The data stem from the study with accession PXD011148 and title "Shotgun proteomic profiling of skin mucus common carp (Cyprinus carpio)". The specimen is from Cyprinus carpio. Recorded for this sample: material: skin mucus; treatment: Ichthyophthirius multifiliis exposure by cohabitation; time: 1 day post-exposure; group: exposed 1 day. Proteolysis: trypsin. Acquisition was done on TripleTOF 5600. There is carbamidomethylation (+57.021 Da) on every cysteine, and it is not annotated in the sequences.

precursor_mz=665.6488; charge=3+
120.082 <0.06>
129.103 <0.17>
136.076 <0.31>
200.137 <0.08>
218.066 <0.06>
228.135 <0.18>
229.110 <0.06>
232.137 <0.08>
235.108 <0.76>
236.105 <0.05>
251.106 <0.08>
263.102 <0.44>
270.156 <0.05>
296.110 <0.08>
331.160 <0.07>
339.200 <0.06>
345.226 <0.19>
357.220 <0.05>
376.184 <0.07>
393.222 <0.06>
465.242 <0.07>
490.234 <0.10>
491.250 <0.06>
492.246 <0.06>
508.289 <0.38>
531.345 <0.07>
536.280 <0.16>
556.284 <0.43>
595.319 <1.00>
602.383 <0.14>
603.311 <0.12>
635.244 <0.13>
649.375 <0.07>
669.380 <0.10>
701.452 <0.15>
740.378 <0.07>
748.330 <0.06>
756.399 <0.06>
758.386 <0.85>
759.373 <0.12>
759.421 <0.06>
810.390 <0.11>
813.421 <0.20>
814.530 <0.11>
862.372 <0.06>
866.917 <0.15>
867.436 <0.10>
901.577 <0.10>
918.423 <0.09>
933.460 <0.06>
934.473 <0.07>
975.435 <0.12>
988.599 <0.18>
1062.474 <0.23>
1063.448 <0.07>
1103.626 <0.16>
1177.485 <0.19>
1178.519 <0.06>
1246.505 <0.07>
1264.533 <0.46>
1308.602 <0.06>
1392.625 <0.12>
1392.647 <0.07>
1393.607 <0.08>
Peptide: DFLNIKSDSGCYSYLGR 0.99
Mods: only the fixed ones
Monoisotopic mass: 1993.9204 Da
Backbone bonds with an ion: 14 of 16
Order taken from the database: D1-F2, G16-R17
Peaks accounted for: 120.08 (immonium F), 136.08 (immonium Y), 228.14 (internal LN), 232.14 (y_2), 235.11 (a_2), 263.10 (b_2), 331.16 (internal KSD), 345.23 (y_3), 376.18 (b_3), 490.23 (b_4), 508.29 (y_4), 595.32 (y_5), 603.31 (b_5), 740.38 (y_6-18), 758.39 (y_6), 810.39 (y_14^2+), 866.92 (y_15^2+), 918.42 (y_7), 933.46 (b_8), 975.44 (y_8), 1062.47 (y_9), 1177.49 (y_10), 1246.51 (y_11-18), 1264.53 (y_11), 1392.63 (y_12)